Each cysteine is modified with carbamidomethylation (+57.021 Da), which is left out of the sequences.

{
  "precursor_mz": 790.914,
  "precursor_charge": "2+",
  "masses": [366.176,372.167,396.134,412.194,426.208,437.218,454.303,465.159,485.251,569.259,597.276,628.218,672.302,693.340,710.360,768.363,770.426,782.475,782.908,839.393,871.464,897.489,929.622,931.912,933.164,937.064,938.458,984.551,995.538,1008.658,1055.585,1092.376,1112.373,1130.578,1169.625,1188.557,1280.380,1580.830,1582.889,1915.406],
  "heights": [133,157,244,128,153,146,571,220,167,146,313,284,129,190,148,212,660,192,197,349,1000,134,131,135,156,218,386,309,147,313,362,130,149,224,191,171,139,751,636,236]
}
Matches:
1. PQWNAITGVYLYR | 0.99
PTMs: none
Formula: C75H109N19O19
Bond coverage: 5 of 12
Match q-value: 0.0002
Marked peaks: 372.167 -> int WNA; 412.194 -> b3; 485.251 -> int WNAI; 597.276 -> b5; 693.340 -> b6-NH3; 710.360 -> b6; 770.426 -> y6; 871.464 -> y7; 984.551 -> y8; 1055.585 -> y9; 1169.625 -> y10

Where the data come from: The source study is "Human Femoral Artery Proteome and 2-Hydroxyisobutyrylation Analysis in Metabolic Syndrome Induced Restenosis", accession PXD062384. Source organism: Homo sapiens. Digestion was done with trypsin. Instrument: timsTOF Pro. The software merged each recognised isotope cluster into one peak at charge 1.